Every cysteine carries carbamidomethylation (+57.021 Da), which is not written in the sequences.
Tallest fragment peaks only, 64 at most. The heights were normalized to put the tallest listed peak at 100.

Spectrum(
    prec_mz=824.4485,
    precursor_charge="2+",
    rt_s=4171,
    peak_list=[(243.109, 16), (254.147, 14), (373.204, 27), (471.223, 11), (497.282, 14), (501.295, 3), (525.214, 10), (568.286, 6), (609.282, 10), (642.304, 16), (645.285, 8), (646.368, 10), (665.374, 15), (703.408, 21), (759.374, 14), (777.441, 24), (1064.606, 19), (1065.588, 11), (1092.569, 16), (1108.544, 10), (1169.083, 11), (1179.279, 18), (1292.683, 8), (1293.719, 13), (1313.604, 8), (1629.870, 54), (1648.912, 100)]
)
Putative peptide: ANGLDLSSILYKPEK - good, 90%
PTMs: none | Chemical formula: C74H122N18O24 | Calculated monoisotopic mass: 1646.8879 Da | Precursor error: -3.3 ppm | Intensity explained: 27% | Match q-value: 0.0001 | Source protein: Glutamate synthase [NADPH] large chain (SAMN05444388_106100, A0A1M5PZL2) | Protein positions: 1215-1229 | Species: Flavobacterium johnsoniae | Neutral mass: 1646.882 Da | Order not fixed by the main ion series: A1-G3, L4-D5, S7-I9, L10-Y11, P13-K15
Ion assignments:
y3+	373.204
y4+	501.295
y6+	777.441
y9+	1064.606
y12++	703.408
b3+	243.109
b5+	471.223
y5-H2O+	646.368

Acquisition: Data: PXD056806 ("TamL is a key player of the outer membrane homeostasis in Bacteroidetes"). Biological source: Flavobacterium johnsoniae. Protease used: trypsin. The instrument was timsTOF Pro.